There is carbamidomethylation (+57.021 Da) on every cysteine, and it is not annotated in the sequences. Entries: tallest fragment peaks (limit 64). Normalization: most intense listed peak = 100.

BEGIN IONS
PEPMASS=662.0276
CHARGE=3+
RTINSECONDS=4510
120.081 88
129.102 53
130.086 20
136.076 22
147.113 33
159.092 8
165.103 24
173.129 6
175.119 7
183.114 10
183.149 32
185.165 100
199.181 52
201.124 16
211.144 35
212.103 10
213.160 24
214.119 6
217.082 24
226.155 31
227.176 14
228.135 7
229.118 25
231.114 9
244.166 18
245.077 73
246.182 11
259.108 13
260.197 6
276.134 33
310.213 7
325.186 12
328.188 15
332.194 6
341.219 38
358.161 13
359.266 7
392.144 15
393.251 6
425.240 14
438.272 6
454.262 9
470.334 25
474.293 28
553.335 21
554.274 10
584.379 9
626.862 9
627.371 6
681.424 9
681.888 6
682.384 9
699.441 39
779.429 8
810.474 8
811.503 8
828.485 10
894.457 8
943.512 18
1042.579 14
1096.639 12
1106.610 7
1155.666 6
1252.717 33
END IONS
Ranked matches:
- VLDEFQPLVDEPKN[Deamidated]LVK - confident
Modified residues: deamidation on N14 | Calculated monoisotopic mass: 1983.0565 Da | Precursor neutral mass: 1983.061 Da
Assigned peaks: 185.165: a2, 120.081: immonium F, 129.102: y1-H2O, 699.441: y6, 147.113: y1, 1252.717: y11, 474.293: y4, 213.160: b2, 553.335: int. PKN[Deamidated]LV, 130.086: y1-NH3, 943.512: y8, 392.144: int. DEF, 328.188: b3, 1042.579: y9, 425.240: int. PLVD, 358.161: int. LDE, 246.182: y2, 828.485: y7, 626.862: y11++, 682.384: y12-NH3++, 810.474: y7-H2O, 310.213: int. PLV, 359.266: y3, 438.272: int. QPLV, 681.888: y12-H2O++, 1155.666: y10

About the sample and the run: Peptides were generated by digestion with trypsin. Instrument = Q Exactive; fragmentation = HCD.